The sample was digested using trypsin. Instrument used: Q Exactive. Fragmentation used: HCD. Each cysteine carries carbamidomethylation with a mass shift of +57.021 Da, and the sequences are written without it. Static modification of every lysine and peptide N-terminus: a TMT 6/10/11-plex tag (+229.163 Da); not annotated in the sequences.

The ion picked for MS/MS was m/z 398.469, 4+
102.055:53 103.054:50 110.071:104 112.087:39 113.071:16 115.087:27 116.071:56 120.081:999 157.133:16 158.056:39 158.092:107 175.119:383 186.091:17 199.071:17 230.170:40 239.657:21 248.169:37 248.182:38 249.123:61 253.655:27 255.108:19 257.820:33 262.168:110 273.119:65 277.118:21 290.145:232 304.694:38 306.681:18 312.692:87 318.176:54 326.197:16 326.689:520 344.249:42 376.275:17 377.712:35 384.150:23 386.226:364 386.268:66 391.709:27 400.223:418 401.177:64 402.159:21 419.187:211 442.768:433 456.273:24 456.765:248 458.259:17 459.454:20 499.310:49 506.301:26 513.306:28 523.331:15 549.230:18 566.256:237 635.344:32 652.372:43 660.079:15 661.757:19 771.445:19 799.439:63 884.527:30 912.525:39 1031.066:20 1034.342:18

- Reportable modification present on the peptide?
  Modifications to report: none.

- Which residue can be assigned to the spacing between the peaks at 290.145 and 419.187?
  The gap comes to 129.042. The residue that fits is glutamate (E), residue mass 129.043.

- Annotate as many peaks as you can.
  y1+ +R 175.119 | y2+ +D 290.145 | y3+ +E 419.187 | y4+ +F 566.256 | b1+ +R 386.268 | b2+ +H 523.331 | b2++ 262.168 | b3+ +E 652.372 | b3++ 326.689 | b4+ +F 799.439 | b4++ 400.223 | b5+ +L 912.525 | b5++ 456.765 | b6++ +I 513.306 | y1-NH3+ 158.092 | y2-NH3+ 273.119 | y3-H2O+ 401.177 | y3-NH3+ 402.159 | y4-NH3+ 549.230 | b2-NH3+ 506.301 | b2-NH3++ 253.655 | b3-NH3+ 635.344 | b3-NH3++ 318.176 | b4-NH3++ 391.709 | a4+ 771.445 | a5+ 884.527 | internal EF-CO 249.123 | internal EF 277.118 | E immonium 102.055 | H immonium 110.071 | R-NH3 immonium 112.087 | F immonium 120.081 | tag ion 230.170

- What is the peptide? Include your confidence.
  RHEFLIFEDR
Confidence: 99%